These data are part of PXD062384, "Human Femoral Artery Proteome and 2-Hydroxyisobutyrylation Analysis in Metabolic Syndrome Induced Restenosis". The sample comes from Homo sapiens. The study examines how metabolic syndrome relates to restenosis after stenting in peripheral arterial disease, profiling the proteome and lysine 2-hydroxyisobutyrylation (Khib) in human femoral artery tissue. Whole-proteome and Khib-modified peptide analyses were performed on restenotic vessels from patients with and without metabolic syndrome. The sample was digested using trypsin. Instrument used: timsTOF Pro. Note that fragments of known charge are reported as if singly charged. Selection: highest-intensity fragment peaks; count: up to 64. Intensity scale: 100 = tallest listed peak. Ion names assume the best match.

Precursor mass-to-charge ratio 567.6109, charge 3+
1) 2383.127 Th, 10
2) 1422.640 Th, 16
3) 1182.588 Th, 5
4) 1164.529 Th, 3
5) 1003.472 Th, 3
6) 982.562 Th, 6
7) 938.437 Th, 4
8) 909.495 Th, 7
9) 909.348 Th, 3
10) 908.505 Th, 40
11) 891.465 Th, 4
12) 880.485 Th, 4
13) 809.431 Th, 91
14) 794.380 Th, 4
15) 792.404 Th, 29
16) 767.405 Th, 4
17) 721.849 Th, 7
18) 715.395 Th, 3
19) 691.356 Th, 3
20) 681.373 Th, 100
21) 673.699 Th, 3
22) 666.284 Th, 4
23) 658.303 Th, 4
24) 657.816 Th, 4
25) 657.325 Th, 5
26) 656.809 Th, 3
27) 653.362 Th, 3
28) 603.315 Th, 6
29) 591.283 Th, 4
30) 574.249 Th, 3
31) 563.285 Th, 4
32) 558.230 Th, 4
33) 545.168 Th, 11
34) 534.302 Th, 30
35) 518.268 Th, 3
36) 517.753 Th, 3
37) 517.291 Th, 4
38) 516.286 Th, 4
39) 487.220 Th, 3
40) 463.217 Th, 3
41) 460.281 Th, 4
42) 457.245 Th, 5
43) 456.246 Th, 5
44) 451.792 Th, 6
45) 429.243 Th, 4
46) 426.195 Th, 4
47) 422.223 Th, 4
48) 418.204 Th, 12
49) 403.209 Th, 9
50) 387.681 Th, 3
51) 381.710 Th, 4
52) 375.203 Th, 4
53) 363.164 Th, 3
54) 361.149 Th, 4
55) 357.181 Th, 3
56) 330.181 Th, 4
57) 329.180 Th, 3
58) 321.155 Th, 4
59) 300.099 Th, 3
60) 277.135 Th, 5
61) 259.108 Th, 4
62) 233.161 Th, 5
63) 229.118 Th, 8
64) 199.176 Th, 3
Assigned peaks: 403.21 y3; 516.29 y4; 653.36 y5; 767.41 y6; 880.49 y7; 591.28 y10(2+); 656.81 y11(2+); 794.38 y13(2+); 1164.53 y10-17; 1422.64 y12-18; 233.16 a2
Proposed sequence: IFQMDEGLNHIMPR, probable, 90%
Mods: none; Molecular formula: C74H117N21O21S2; Calculated monoisotopic mass: 1699.8174 Da; Precursor mass error: -3.9 ppm; Share of listed intensity explained: 10%; Backbone bonds with an ion: 8 of 13; Source protein: Ubiquitin carboxyl-terminal hydrolase 4 (USP4, Q13107); Protein positions: 546-559; Species: Homo sapiens